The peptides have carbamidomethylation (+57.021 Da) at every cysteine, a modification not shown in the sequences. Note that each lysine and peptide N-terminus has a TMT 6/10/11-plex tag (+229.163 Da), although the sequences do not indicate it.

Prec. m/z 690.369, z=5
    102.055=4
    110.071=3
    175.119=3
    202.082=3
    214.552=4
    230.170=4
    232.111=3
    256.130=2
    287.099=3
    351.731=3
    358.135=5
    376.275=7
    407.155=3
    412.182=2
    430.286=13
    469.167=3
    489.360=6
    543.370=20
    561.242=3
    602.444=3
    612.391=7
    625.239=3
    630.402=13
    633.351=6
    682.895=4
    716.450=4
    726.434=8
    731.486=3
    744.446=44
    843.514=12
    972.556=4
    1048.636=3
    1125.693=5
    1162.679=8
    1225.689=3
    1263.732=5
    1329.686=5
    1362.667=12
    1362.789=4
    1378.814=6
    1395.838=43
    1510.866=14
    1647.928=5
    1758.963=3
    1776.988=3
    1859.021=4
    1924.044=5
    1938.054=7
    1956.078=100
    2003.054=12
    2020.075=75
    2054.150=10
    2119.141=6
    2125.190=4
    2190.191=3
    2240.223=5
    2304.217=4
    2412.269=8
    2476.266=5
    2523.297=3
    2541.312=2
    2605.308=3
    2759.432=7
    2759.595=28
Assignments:
102.06,E immonium
110.07,H immonium
175.12,y1
202.08,int. SN
230.17,tag ion
287.10,int. GDN
358.14,int. GDNA
430.29,b2
543.37,b3
612.39,b4-H2O
625.24,int. P[Oxidation]MQHN[Deamidated]
630.40,b4
716.45,a5
726.43,b5-H2O
744.45,b5
843.51,b6
972.56,b7
1125.69,y8
1329.69,b11
1378.81,y10-NH3
1395.84,y10
1510.87,y11
1647.93,y12
1758.96,y13-NH3
2003.05,y15-NH3
2020.08,y15
2119.14,y16
2190.19,y17
2304.22,y18
2476.27,y20
2605.31,y21
Candidate: SLLSNVEGDNAVP[Oxidation]MQHN[Deamidated]NRPTQPLKGR - 65%; alternatively SLLSNVEGDNAVPM[Oxidation]QHN[Deamidated]NRPTQPLKGR - 30%
Source protein: Carbonic anhydrase 1 (CA1, P00915)

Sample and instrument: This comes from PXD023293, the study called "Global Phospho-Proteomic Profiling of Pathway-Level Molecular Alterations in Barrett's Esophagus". The analysed material came from Homo sapiens. Sample details: material: esophageal biopsy; multiplexed: Barrett's esophagus, paired adjacent normal and non-Barrett's control biopsies. Cleaved with trypsin. Mass spectrometer used: Q Exactive HF-X. Fragments with a clear isotope pattern were recalculated as singly charged ions.